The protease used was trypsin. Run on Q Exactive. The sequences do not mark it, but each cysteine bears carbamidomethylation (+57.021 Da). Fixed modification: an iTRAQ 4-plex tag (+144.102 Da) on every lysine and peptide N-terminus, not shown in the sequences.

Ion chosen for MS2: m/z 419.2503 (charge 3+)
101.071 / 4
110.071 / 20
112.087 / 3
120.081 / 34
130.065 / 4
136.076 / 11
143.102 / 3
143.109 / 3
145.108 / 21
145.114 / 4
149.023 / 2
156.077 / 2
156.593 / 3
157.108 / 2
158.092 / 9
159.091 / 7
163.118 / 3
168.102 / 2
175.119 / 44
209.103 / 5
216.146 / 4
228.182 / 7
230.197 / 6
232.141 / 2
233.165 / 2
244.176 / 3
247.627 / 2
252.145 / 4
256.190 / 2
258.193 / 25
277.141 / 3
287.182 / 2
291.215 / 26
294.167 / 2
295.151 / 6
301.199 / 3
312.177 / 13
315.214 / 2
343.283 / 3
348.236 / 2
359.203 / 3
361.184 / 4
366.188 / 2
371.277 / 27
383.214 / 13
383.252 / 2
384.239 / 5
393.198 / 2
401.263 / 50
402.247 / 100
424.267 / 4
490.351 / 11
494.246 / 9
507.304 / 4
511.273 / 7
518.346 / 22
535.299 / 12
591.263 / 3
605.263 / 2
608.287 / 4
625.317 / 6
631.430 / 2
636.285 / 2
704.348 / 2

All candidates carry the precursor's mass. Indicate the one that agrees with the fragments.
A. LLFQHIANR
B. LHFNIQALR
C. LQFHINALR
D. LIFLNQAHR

Option D.

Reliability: almost certain
Peaks accounted for: {"y1": 175.119, "y2": 312.177, "y2^2": 156.593, "y3": 383.214, "y4": 511.273, "y5": 625.317, "b1": 258.193, "b2": 371.277, "b3": 518.346, "b4": 631.430, "y1-18": 157.108, "y1-17": 158.092, "y2-18": 294.167, "y2-17": 295.151, "y3-17": 366.188, "y4-17": 494.246, "y4-17^2": 247.627, "y5-17": 608.287, "a1": 230.197, "a2": 343.283, "a3": 490.351, "AH internal": 209.103, "imm. Q": 101.071, "imm. H": 110.071, "imm. R-17": 112.087, "imm. F": 120.081, "cleaved tag": 145.108}